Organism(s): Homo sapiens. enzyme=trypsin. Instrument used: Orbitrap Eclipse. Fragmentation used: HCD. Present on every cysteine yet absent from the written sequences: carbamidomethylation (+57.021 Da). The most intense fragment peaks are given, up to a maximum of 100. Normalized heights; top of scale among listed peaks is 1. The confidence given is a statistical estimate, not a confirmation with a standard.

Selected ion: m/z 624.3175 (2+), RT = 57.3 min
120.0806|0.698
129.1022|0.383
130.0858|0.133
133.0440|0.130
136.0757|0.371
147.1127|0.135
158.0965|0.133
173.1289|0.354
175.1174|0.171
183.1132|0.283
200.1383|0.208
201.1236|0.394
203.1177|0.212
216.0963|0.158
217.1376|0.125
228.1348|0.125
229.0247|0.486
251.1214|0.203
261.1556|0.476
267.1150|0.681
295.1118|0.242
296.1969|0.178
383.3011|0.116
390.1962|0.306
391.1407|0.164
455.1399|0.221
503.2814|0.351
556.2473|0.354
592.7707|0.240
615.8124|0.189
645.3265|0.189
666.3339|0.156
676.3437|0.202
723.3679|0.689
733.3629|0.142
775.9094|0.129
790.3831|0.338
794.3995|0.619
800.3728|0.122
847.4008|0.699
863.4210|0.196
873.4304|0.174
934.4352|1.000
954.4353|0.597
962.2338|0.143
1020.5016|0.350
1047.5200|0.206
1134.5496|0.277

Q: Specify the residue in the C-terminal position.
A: Arginine, written R.

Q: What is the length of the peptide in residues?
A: The peptide has 12 residues.

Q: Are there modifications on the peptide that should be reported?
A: No, there is none to report.

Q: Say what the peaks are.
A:
120.0806,imm F
173.1289,a2
175.1174,y1
183.1132,b2-H2O
201.1236,b2
296.1969,b3-H2O
615.8124,precursor-NH3++
676.3437,y5
733.3629,y6
790.3831,y7
847.4008,y8
934.4352,y9
1047.5200,y10
1134.5496,y11

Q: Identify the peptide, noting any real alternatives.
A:
1. LSLSGGGPEFQR - very likely

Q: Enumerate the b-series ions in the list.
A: b2.

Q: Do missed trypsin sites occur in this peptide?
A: It has none.